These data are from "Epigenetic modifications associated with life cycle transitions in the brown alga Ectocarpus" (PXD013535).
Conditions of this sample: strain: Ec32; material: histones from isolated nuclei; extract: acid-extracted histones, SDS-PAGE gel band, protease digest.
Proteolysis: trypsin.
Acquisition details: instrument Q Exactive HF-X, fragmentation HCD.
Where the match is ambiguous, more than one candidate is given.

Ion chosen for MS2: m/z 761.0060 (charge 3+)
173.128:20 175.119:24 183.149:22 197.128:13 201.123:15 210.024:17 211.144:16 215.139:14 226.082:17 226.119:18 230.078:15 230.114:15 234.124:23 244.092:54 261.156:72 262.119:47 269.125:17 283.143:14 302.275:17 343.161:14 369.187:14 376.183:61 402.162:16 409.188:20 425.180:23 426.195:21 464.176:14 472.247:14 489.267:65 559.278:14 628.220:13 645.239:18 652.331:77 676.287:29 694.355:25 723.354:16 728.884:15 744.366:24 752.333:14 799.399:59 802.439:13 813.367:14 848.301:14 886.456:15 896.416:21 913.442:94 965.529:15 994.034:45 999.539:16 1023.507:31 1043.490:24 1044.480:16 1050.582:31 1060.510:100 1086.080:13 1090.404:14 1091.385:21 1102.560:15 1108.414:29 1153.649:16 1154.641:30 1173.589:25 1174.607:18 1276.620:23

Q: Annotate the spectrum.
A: 261.16 (y2 +NK), 376.18 (y3 +D), 489.27 (y4 +L), 652.33 (y5 +Y), 799.40 (y6 +F), 913.44 (y7 +N), 1060.51 (y8 +F), 1173.59 (y9 +L), 402.16 (b4), 1108.41 (b10), 896.42 (y7-NH3), 1043.49 (y8-NH3), 269.13 (b3-H2O), 628.22 (b6-NH3), 848.30 (b8-NH3), 1090.40 (b10-H2O), 1091.39 (b10-NH3), 230.08 (internal-DN), 230.11 (internal-TQ), 234.12 (internal-FN-CO), 244.09 (internal-QD), 262.12 (internal-FN), 343.16 (internal-LDN), 409.19 (internal-FNF), 425.18 (internal-NFY), 464.18 (internal-NEGY)

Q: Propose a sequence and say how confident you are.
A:
  GTQDNEGYNELFNFYLDNK - 0.99

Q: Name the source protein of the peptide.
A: Sedoheptulose-bisphosphatase (SBP, D7FKR0), residues 261 to 279.